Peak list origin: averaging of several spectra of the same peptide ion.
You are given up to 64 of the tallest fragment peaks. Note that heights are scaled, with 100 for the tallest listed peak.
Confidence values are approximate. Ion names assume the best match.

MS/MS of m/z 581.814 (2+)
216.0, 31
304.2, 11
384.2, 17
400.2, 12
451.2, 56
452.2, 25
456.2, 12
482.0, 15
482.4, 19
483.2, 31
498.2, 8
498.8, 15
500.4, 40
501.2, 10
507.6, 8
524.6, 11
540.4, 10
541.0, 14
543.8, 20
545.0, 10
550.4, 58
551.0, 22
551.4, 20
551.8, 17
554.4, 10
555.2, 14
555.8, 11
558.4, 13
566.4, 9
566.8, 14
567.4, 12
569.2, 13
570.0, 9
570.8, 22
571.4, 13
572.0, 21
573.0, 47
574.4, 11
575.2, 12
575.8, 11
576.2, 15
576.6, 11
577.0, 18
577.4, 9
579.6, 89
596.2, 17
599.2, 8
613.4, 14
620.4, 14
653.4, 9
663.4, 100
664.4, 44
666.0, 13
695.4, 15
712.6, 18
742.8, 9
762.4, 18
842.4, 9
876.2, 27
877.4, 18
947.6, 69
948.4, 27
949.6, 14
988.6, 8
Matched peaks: 216.0 = b2, 304.2 = y2, 384.2 = b4-17, 451.2 = y3, 483.2 = b5-17, 500.4 = b5, 501.2 = b5 isotope, 550.4 = y4, 573.0 = prec-18^2, 613.4 = b6, 663.4 = y5, 664.4 = y5 isotope, 695.4 = b7-17, 712.6 = b7, 762.4 = y6, 842.4 = b8-17, 947.6 = y8, 948.4 = y8 isotope, 988.6 = b9
Call: SQANVIVFER (confident, 99%)
Molecular formula: C51H83N15O16 | Cleavages seen: 7 of 9 | Order not shown by the fragments: S1-Q2, A3-N4

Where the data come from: This one is from Danio rerio. The fragmentation method was CID. Fragment masses are of low resolution, good to about 0.5 m/z.